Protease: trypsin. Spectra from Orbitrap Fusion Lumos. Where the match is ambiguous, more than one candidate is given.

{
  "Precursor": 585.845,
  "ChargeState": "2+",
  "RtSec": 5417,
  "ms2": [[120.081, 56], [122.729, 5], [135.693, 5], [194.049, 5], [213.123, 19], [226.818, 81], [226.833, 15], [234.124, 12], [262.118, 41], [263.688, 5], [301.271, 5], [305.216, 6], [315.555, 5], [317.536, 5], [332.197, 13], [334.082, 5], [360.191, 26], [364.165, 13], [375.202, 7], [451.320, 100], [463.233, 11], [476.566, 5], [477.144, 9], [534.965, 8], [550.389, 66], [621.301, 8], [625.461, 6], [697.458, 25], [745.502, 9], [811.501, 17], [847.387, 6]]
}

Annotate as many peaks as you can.
m/z 120.081: imm. F
m/z 213.123: b2
m/z 234.124: int(FN-CO)
m/z 262.118: int(FN)
m/z 305.216: tag ion
m/z 332.197: a3
m/z 360.191: b3
m/z 375.202: int(LFN)
m/z 451.320: y1
m/z 550.389: y2
m/z 621.301: b5
m/z 697.458: y3
m/z 811.501: y4

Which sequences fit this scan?
1. [Acetyl]-GLFNFVK[TMTpro] | almost certain

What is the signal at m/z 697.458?
m/z 697.458, ion y3, the last 3 residues (FVK), charge 1+.

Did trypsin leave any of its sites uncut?
Zero missed sites.

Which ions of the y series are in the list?
y1, y2, y3 and y4.